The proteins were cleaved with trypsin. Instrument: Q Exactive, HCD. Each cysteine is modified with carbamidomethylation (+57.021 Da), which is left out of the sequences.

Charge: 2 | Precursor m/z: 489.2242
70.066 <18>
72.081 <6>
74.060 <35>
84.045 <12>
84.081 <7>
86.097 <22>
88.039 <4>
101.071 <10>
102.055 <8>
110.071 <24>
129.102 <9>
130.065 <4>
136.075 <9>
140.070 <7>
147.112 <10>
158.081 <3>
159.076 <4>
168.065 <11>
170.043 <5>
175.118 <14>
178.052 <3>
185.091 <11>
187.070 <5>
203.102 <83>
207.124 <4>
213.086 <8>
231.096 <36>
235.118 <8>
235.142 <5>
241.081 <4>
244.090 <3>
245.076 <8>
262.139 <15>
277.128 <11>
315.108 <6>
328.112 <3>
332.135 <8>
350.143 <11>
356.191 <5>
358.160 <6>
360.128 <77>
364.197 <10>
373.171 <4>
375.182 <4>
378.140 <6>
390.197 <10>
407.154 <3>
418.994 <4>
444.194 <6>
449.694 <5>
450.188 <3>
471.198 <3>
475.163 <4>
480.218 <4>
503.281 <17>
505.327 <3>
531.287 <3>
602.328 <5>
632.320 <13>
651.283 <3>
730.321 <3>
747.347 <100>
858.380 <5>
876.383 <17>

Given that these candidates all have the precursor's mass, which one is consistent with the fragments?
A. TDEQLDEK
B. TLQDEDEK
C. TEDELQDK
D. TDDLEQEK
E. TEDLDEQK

C fits best.

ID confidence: 0.99
Marked peaks: 747.35 = y6, 203.10 = a2, 231.10 = b2, 74.06 = a1, 86.10 = imm. L/I, 876.38 = y7, 503.28 = y4, 262.14 = y2, 632.32 = y5, 84.05 = imm. E-H2O, 147.11 = y1, 101.07 = imm. Q, 390.20 = y3, 129.10 = y1-H2O, 102.06 = imm. E, 245.08 = internal ED, 213.09 = b2-H2O, 84.08 = imm. K-NH3, 358.16 = internal DEL, 858.38 = y7-H2O, 480.22 = parent-H2O²⁺, 373.17 = y3-NH3, 475.16 = b4, 88.04 = imm. D, 730.32 = y6-NH3, 328.11 = b3-H2O, 244.09 = internal QD